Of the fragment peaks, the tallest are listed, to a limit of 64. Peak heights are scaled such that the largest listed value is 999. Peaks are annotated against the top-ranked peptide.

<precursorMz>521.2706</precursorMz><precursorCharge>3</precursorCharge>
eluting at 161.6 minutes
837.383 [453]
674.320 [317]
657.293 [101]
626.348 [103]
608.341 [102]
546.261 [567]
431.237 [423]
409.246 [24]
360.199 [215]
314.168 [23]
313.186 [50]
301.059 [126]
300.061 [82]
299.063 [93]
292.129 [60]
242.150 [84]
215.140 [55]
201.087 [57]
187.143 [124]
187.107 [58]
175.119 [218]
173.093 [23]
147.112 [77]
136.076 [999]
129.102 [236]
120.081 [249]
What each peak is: 175.119 = y1, 360.199 = y3, 431.237 = y4, 546.261 = y5, 674.320 = y6, 837.383 = y7, 201.087 = b2, 314.168 = b3, 626.348 = b6, 657.293 = y6-NH3, 409.246 = b4-H2O, 608.341 = b6-H2O, 173.093 = a2, 242.150 = internal LQ, 292.129 = internal YQ, 313.186 = internal LQA, 136.076 = immonium Y
Top hit: EAILQAVYQDAGQR
Probability correct: 99%
PTMs: none
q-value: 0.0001
Species: Pseudomonas putida
Order not fixed by the main ion series: E1-A2, L4-A6, G12-Q13

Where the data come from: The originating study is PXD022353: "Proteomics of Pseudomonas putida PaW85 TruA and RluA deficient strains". Sampled organism(s): Pseudomonas putida KT2440. Recorded for this sample: strain: PaW85 (KT2440 isogenic); material: whole cells; genotype: wild type; medium: M9 glucose + casamino acids; time: mid-log phase. Digestion enzyme: trypsin. Measured on LTQ Orbitrap XL.